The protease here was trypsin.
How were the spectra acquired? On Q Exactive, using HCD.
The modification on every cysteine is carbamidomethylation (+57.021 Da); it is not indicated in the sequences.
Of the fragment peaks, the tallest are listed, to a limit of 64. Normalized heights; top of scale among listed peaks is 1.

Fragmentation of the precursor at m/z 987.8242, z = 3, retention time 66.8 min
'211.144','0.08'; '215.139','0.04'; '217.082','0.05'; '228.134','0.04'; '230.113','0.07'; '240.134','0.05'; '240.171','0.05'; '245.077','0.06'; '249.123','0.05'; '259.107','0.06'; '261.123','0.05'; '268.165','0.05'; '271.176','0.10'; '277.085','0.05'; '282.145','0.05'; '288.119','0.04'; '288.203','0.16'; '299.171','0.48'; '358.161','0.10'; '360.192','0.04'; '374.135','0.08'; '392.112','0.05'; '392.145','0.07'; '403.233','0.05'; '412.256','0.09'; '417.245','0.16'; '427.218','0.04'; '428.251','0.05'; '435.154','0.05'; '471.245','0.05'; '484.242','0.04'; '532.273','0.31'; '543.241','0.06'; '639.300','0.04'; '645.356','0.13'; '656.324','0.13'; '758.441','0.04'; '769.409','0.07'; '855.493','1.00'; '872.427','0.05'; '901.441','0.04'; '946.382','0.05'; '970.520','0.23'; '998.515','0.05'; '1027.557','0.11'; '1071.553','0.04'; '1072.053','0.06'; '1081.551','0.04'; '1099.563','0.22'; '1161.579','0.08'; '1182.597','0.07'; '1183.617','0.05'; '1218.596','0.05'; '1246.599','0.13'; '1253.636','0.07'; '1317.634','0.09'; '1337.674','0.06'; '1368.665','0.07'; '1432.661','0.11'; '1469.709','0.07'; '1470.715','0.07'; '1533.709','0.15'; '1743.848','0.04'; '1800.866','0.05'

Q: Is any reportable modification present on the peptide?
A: Yes, oxidation on M17.

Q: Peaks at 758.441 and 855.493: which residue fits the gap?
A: The residue matching the gap of 97.052 is proline (P), residue mass 97.053.

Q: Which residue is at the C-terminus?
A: That is arginine (R).

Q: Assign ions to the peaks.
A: 211.144: internal-PI, 215.139: internal-IT, 217.082: internal-TD, 230.113: internal-TQ, 245.077: internal-DE, 268.165: internal-GPI, 271.176: a3, 277.085: internal-M(ox)E, 282.145: b3-NH3, 288.119: internal-TDA, 288.203: y2, 299.171: b3, 358.161: internal-IDE, 392.112: internal-M(ox)ED, 412.256: b4, 417.245: y3, 427.218: internal-PITD, 428.251: y7^2+, 435.154: internal-TDAM(ox), 471.245: internal-LIDE, 532.273: y4, 639.300: b6-NH3, 645.356: y5, 656.324: b6, 758.441: y6, 769.409: b7, 855.493: y7, 872.427: y15^2+, 970.520: y8, 998.515: b9, 1081.551: y9-H2O, 1099.563: y9, 1161.579: b10, 1182.597: y10-CH4SO, 1218.596: b11, 1246.599: y10, 1253.636: y11-CH4SO, 1317.634: y11, 1368.665: y12-CH4SO, 1432.661: y12, 1469.709: y13-CH4SO, 1470.715: y13-CH4SO isotope, 1533.709: y13, 1743.848: y15, 1800.866: y16

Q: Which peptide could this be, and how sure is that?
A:
- NALIDEITQYGPITDAM(ox)EDPLIDEIR: 0.99

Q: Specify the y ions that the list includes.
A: y2, y3, y4, y5, y6, y7, y8, y9, y10, y11, y12, y13, y15 and y16.

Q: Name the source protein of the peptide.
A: Type II secretion system protein E (Cthe_0629, A3DD35, Acetivibrio thermocellus), residues 90 to 115.